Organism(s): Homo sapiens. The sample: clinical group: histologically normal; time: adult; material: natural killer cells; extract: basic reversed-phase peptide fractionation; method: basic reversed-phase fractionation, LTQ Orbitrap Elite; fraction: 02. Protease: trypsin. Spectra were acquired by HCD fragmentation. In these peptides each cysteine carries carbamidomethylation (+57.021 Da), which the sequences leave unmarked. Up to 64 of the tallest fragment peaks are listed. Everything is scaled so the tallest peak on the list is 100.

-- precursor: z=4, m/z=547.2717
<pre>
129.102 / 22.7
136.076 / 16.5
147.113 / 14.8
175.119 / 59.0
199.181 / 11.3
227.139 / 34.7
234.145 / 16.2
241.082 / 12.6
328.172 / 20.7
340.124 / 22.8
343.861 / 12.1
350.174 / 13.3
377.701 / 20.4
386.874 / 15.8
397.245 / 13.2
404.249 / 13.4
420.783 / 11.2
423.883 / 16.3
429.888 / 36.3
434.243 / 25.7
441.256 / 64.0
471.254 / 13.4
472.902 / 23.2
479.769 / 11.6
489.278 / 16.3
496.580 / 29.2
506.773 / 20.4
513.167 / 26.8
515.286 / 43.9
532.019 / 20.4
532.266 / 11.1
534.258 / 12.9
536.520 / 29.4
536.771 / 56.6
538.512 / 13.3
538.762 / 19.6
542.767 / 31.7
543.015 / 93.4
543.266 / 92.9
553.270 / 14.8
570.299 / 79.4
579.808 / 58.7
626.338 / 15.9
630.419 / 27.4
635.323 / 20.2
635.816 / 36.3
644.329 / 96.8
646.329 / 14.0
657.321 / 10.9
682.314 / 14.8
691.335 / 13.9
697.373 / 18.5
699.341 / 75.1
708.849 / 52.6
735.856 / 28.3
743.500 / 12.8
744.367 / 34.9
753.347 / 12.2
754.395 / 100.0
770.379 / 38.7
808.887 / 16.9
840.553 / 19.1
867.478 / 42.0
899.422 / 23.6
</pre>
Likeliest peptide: [+43.0058]-RQLEEAEEEAQRANASRR
Posterior probability: 99%
Molecular formula: C85H144N34O34
Calculated mass: 2185.0584 Da
Intensity explained: 62%
Observed mass: 2185.058 Da
Ions assigned: y1 175.119, b2 328.172, y9^3+ 343.861, b5^2+ 350.174, y10^3+ 386.874, y11^3+ 429.888, b3 441.256, y8-17^2+ 471.254, y12^3+ 472.902, y8^2+ 479.769, y13^3+ 496.580, y9-17^2+ 506.773, y9^2+ 515.286, prec-18^4+ 542.767, prec-17^4+ 543.015, prec-17^4+ isotope 543.266, b4-17 553.270, b4 570.299, y10^2+ 579.808, y11-18^2+ 635.323, y11-17^2+ 635.816, y11^2+ 644.329, b5-17 682.314, b5 699.341, y12^2+ 708.849, y13-17^2+ 735.856, y13^2+ 744.367, b6-17 753.347, b6 770.379, y14^2+ 808.887, b7 899.422